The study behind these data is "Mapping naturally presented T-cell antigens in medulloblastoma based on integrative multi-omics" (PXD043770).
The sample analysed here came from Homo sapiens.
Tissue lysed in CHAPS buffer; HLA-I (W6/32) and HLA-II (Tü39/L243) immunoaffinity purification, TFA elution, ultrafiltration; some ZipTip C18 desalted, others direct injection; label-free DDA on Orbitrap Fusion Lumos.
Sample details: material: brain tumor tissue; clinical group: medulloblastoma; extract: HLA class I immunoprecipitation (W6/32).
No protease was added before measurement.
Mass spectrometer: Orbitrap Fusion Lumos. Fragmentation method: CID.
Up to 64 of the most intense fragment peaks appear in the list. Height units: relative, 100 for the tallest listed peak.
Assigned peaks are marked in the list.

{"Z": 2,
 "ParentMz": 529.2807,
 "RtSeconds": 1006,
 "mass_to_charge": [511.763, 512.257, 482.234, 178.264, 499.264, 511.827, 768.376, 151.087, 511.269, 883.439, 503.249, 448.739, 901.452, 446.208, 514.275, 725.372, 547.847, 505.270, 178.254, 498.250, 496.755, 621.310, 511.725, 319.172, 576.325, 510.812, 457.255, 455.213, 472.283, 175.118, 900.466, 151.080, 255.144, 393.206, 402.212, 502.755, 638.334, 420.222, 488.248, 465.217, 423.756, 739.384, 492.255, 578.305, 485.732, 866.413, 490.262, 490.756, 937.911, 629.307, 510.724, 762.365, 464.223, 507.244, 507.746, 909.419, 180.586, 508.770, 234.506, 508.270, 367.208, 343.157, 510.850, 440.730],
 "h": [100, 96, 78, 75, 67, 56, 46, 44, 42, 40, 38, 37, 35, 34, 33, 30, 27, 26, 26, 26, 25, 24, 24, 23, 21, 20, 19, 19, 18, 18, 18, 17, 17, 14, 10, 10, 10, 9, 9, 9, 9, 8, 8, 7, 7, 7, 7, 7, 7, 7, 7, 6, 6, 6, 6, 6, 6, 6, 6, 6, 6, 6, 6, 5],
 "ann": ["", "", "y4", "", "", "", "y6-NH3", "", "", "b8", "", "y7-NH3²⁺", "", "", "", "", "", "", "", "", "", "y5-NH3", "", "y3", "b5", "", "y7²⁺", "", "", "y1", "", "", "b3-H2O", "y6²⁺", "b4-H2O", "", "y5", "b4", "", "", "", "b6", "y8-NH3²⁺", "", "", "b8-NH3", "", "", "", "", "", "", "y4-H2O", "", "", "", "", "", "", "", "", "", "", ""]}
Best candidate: GSKFRYSGR (prob. 0.99)
Calculated monoisotopic mass: 1056.5465 Da | Precursor error: +0.4 ppm | Explained intensity: 27% | Neutral mass: 1056.547 Da | Order not fixed by the main ion series: G1-S2, S7-G8